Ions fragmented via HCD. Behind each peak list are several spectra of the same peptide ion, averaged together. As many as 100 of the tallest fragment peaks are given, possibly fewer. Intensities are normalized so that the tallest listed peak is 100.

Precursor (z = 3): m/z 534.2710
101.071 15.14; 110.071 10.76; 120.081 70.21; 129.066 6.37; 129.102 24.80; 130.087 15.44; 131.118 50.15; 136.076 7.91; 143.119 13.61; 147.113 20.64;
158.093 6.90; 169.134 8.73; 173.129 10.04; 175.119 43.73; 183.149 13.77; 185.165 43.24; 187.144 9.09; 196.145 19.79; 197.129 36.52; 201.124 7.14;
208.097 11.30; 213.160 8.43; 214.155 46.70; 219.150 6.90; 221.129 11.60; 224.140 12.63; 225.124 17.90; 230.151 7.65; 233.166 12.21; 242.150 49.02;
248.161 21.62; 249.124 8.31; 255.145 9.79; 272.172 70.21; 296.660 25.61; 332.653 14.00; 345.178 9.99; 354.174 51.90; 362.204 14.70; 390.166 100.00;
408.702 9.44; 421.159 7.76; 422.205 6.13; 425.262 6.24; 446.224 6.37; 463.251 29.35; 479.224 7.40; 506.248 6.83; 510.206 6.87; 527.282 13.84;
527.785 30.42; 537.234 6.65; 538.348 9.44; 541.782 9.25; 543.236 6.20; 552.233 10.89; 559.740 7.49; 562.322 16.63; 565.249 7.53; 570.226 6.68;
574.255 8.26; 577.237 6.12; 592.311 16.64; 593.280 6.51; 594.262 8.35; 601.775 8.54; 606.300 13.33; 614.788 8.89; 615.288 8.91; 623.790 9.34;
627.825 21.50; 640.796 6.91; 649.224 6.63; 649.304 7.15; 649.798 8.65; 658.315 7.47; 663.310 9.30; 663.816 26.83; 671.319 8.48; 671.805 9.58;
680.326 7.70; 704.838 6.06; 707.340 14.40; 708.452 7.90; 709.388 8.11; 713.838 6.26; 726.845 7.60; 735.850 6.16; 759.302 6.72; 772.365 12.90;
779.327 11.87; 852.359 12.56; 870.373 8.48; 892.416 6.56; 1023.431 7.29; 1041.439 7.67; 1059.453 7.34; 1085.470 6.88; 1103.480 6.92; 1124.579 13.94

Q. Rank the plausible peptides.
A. IQLVGDDLFVTNTK with a potassium ion in place of a proton (+37.956 Da) (unlocalised) (0.99)

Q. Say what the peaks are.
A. {"y1": 147.113, "y2": 248.161, "y3": 362.204, "y4": 463.251, "y5": 562.322, "y6": 709.388, "y10++": 574.255, "y11++": 623.790, "y12++": 680.326, "b2": 242.150, "b7": 779.327, "b8": 892.416, "y1-H2O": 129.102, "y1-NH3": 130.087, "y2-H2O": 230.151, "y3-NH3": 345.178, "y4-NH3": 446.224, "y9-NH3++": 537.234, "y10-H2O++": 565.249, "y11-H2O++": 614.788, "y13-NH3++": 735.850, "b2-H2O": 224.140, "b2-NH3": 225.124, "a2": 214.155, "imm(Q)": 101.071, "imm(F)": 120.081, "y11-H2O++ iso1": 615.288}

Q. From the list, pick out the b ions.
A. b2, b7 and b8.

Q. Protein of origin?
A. Enolase (eno, P0A6P9), residues 312 to 325.

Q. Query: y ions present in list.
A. y1, y2, y3, y4, y5, y6, y10, y11 and y12.

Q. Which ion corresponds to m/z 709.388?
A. The signal at m/z 709.388 corresponds to y6, namely the last 6 residues (FVTNTK), charge 1+.